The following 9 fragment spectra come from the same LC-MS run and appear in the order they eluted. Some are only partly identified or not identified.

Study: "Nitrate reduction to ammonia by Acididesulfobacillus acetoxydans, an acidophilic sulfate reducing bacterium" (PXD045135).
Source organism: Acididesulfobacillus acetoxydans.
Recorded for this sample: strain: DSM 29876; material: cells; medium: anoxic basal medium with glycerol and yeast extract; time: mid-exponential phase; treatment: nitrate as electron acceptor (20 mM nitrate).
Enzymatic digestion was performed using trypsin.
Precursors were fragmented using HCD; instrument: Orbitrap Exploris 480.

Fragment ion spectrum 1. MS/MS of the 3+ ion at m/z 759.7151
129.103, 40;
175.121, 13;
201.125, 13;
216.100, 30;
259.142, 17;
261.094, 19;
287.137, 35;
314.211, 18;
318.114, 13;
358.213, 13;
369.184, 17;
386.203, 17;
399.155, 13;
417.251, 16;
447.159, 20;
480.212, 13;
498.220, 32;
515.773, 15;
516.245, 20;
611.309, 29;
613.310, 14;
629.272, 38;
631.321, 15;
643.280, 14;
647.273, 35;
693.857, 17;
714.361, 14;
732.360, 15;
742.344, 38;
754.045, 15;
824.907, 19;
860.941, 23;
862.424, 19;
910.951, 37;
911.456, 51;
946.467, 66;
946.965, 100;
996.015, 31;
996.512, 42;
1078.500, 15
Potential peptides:
1. TGGAVATAFDQIDKAP[Oxidation]EERER, very low
Neutral mass: 2276.123 Da
Annotated peaks: 946.965 -> y16^2 iso1 | 946.467 -> y16^2 | 911.456 -> y15^2 iso1 | 996.512 -> y17^2 iso1 | 910.951 -> y15^2 | 287.137 -> b4 | 996.015 -> y17^2 | 216.100 -> b3 | 824.907 -> y13^2 | 693.857 -> y11^2 | 386.203 -> b5 | 259.142 -> a4 | 754.045 -> precursor-17^3 | 515.773 -> y8^2 | 358.213 -> a5 | 175.121 -> y1

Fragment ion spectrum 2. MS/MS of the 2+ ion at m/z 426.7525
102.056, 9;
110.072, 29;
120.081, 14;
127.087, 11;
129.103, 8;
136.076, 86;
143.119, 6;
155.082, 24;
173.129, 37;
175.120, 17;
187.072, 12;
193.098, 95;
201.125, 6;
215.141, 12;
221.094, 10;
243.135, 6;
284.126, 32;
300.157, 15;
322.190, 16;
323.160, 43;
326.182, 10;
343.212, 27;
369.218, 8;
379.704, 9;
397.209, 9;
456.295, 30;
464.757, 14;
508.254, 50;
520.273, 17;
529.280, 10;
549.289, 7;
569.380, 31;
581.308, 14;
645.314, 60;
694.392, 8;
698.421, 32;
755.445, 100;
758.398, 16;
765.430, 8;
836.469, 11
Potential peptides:
1. PGEILPAR, very high
Chemical formula: C38H65N11O11; Monoisotopic mass: 851.4865 Da; Error: +4.6 ppm; Organism: Acididesulfobacillus acetoxydans; Neutral mass: 851.490 Da
Annotated peaks: 755.445 -> y7 | 698.421 -> y6 | 284.126 -> b3 | 569.380 -> y5 | 456.295 -> y4 | 343.212 -> y3 | 155.082 -> b2 | 175.120 -> y1 | 300.157 -> int(GEI) | 127.087 -> a2 | 326.182 -> y3-17 | 102.056 -> immonium E | 397.209 -> b4 | 369.218 -> y7-18^2

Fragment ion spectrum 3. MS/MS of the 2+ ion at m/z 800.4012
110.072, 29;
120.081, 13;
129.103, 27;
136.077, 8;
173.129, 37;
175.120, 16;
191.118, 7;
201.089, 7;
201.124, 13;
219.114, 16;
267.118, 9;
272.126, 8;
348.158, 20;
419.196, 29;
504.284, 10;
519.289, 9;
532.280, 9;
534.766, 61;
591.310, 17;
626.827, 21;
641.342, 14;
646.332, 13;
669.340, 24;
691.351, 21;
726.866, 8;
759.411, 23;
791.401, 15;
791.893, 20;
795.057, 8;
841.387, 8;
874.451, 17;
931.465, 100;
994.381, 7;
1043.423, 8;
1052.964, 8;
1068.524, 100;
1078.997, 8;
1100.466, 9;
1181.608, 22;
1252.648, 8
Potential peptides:
1. FAEALHGDLSQQQR, very high
Chemical formula: C68H106N22O23; Monoisotopic mass: 1598.7801 Da; Error: +4.8 ppm; Organism: Acididesulfobacillus acetoxydans; Neutral mass: 1598.788 Da
Annotated peaks: 931.465 -> y8 | 1068.524 -> y9 | 534.766 -> y9^2 | 173.129 -> int(LS-28) | 419.196 -> b4 | 110.072 -> immonium H | 669.340 -> b6 | 759.411 -> y6 | 1181.608 -> y10 | 691.351 -> y12^2 | 626.827 -> y11^2 | 791.893 -> precursor-17^2 | 348.158 -> b3 | 591.310 -> y10^2 | 874.451 -> y7 | 175.120 -> y1 | 219.114 -> b2 | 791.401 -> precursor-18^2 | 641.342 -> a6 | 201.124 -> int(LS) | 646.332 -> y5 | 120.081 -> immonium F | 504.284 -> a5 | 532.280 -> b5 | 841.387 -> b8 | 726.866 -> y13^2 | 272.126 -> int(AEA) | 1252.648 -> y11 | 201.089 -> int(AE) | 191.118 -> a2

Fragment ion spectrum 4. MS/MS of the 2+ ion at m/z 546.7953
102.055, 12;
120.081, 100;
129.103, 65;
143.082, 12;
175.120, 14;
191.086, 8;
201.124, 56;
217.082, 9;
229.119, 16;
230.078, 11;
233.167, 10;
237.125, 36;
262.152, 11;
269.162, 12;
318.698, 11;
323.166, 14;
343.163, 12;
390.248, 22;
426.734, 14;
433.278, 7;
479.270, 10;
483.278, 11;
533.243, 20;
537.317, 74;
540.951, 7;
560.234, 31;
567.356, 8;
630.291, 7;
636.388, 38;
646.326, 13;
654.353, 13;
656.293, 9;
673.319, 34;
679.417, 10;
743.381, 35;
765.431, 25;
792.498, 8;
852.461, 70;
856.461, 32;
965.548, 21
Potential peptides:
1. SMAKDPIIFA, moderate
Neutral mass: 1091.576 Da
Annotated peaks: 120.081 -> immonium F | 237.125 -> y2 | 743.381 -> b7 | 856.461 -> b8 | 533.243 -> b5 | 191.086 -> a2 | 630.291 -> b6

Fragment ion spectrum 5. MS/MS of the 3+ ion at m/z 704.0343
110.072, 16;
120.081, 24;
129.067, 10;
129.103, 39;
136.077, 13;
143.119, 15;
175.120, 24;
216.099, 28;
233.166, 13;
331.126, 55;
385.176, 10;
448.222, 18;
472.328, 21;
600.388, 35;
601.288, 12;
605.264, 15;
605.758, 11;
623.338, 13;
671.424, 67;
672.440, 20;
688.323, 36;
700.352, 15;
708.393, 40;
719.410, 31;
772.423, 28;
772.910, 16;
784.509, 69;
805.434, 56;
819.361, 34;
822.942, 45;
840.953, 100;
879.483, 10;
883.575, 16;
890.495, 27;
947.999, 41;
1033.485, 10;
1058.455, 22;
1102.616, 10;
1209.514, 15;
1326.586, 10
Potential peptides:
1. TNDVAGDGTTTATVLAQAIIR + a sodium ion in place of a proton (+21.982 Da) (site open), high
Organism: Acididesulfobacillus acetoxydans; Neutral mass: 2109.081 Da
Annotated peaks: 840.953 -> y17^2 | 784.509 -> y7 | 671.424 -> y6 | 805.434 -> y16^2 | 331.126 -> b3 | 947.999 -> y19^2 | 600.388 -> y5 | 216.099 -> b2 | 890.495 -> y18^2 | 175.120 -> y1 | 472.328 -> y4 | 883.575 -> y8 | 1209.514 -> b13-18 | 129.067 -> int(AG) | 1326.586 -> b14

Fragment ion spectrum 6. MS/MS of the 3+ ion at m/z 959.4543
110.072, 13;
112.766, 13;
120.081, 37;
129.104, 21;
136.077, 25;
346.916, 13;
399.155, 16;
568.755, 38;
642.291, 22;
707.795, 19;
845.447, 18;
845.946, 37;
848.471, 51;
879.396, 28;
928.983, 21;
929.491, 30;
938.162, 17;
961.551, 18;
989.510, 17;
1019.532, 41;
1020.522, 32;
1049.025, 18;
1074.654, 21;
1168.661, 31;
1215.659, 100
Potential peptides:
1. HADNNVDIQEFMVM[Oxidation]PVGAANFAEALR picked at isotope +1, very low
2. HADNNVDIQEFM[Oxidation]VMPVGAANFAEALR picked at isotope +1, very low
Too few site-determining ions to place the modification firmly.
Neutral mass: 2875.341 Da (M+1 peak)
Annotated peaks (best match): 1215.659 -> y12 | 1019.532 -> y10 | 568.755 -> b10^2 | 120.081 -> immonium F | 879.396 -> b8 | 642.291 -> b11^2 | 110.072 -> immonium H

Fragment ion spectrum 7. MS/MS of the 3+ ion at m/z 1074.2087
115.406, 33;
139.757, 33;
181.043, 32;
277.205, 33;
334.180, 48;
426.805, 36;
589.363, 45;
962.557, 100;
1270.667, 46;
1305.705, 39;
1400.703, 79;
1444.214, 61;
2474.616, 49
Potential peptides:
1. GYISPYMITDTDKMEAVLN[Deamidated]DPYILITDK, low
Neutral mass: 3219.604 Da
Annotated peaks: 962.557 -> y8 | 1400.703 -> y24^2 | 1444.214 -> y25^2 | 334.180 -> b3 | 589.363 -> y5 | 1305.705 -> y11

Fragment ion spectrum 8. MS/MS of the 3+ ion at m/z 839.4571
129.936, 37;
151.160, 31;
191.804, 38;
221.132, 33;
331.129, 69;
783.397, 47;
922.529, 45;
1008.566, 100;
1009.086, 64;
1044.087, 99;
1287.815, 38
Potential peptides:
1. TNDVAGDGTTTATVLAQ[Deamidated]AIIREGLK, very low
2. TNDVAGDGTTTATVLAQAIIREGLK picked at isotope +1, very low
The extra dalton could be deamidation or an isotope peak.
Neutral mass: 2515.349 Da
Annotated peaks (best match): 1008.566 -> y20^2 | 1044.087 -> y21^2 | 331.129 -> b3 | 922.529 -> y18^2

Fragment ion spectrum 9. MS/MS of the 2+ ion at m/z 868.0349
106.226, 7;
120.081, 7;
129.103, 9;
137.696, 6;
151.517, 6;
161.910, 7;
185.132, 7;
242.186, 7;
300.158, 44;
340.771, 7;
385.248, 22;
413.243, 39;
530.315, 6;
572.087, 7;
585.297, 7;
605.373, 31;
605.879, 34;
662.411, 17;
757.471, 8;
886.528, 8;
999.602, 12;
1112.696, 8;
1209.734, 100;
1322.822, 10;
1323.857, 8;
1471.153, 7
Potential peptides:
1. IADILPILEKVVQAGR, very high
Chemical formula: C79H139N21O22; Monoisotopic mass: 1734.0404 Da; Error: +8.6 ppm; Organism: Acididesulfobacillus acetoxydans; Neutral mass: 1734.055 Da
Annotated peaks: 1209.734 -> y11 | 300.158 -> b3 | 413.243 -> b4 | 605.879 -> y11^2 iso1 | 605.373 -> y11^2 | 385.248 -> a4 | 999.602 -> y9 | 1322.822 -> y12 | 886.528 -> y8 | 1112.696 -> y10 | 757.471 -> y7 | 185.132 -> b2 | 530.315 -> y5